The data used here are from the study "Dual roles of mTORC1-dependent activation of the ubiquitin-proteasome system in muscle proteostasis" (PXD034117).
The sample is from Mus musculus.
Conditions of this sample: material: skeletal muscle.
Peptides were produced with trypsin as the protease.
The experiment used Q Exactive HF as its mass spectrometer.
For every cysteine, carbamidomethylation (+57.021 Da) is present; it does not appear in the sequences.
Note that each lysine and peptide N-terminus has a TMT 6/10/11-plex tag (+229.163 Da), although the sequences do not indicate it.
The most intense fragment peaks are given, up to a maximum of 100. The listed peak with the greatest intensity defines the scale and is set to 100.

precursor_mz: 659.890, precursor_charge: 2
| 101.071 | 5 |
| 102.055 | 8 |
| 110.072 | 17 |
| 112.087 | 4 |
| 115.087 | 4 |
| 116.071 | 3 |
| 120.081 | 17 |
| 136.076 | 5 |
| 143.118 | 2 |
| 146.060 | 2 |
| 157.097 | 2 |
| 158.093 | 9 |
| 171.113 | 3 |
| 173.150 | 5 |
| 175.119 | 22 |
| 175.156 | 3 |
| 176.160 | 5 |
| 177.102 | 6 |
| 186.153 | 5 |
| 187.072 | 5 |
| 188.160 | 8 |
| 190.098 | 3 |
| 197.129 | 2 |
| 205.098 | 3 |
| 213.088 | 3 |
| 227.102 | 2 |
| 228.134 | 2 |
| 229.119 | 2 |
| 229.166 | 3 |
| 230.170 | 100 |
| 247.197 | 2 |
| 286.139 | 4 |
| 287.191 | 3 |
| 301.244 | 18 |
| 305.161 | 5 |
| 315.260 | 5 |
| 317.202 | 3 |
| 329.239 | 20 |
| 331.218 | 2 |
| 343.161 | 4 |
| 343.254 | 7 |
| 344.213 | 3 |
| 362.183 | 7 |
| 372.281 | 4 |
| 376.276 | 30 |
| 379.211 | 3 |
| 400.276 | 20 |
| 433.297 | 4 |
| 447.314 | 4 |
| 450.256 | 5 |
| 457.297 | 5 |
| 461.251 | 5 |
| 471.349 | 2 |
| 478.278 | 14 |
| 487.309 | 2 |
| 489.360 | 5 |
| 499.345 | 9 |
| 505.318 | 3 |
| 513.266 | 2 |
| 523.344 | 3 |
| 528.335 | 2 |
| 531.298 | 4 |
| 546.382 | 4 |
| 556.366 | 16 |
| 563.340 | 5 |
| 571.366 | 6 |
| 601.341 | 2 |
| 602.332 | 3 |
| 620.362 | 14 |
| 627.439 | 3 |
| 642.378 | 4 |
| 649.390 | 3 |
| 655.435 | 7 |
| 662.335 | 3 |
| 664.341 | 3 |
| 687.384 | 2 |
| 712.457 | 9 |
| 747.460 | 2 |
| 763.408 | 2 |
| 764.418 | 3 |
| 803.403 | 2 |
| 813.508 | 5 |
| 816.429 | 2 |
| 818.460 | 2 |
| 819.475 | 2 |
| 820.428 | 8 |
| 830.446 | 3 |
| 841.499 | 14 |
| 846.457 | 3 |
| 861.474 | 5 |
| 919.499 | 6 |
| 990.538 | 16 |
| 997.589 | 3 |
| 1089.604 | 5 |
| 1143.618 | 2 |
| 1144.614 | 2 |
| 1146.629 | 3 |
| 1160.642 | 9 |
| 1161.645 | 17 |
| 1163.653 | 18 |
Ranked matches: {"VAVGVGEVGFR": "99%"}
Modified residues: only the fixed ones
Theoretical neutral mass: 1317.7608 Da
Cleavages seen: 10 of 10
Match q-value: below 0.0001
From protein: Periaxin (Prx, O55103)
Protein positions: 835-845
Order not shown by the fragments: none
Labelled peaks: [(102.06, "E immonium"), (112.09, "R-NH3 immonium"), (120.08, "F immonium"), (158.09, "y1-NH3"), (175.12, "y1"), (228.13, "int. AVG"), (230.17, "tag ion"), (286.14, "int. VGE"), (301.24, "a1"), (305.16, "y2-NH3"), (329.24, "b1"), (343.16, "int. GVGE"), (362.18, "y3-NH3"), (372.28, "a2"), (379.21, "y3"), (400.28, "b2"), (461.25, "y4-NH3"), (471.35, "a3"), (478.28, "y4"), (499.35, "b3"), (556.37, "b4"), (627.44, "a5"), (655.44, "b5"), (664.34, "y6"), (712.46, "b6"), (763.41, "y7"), (803.40, "y8-NH3"), (813.51, "a7"), (820.43, "y8"), (841.50, "b7"), (919.50, "y9"), (990.54, "y10"), (997.59, "b9")]